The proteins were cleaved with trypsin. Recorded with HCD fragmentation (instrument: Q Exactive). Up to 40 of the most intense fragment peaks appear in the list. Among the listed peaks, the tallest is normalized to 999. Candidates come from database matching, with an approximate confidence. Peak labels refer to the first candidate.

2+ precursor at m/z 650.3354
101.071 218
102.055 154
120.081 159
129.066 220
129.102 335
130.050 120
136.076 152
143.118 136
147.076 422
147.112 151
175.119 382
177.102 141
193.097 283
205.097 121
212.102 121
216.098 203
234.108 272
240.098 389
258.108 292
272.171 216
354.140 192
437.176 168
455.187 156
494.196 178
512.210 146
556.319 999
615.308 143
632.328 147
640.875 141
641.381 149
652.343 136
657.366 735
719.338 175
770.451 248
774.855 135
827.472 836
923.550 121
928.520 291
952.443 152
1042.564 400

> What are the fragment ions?
101.071: imm(Q), 102.055: a1, 175.119: y1, 216.098: int(NT), 240.098: b2-H2O, 258.108: b2, 354.140: b3-H2O, 455.187: b4-H2O, 512.210: b5-H2O, 556.319: y5, 657.366: y6, 770.451: y7, 827.472: y8, 928.520: y9, 952.443: b9-NH3, 1042.564: y10

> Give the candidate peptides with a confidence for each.
EQNTGLTPQGVR - 0.99

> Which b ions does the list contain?
b2.

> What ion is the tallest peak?
The identity of the m/z 556.319 peak is y5: the last 5 residues (PQGVR), charge 1+.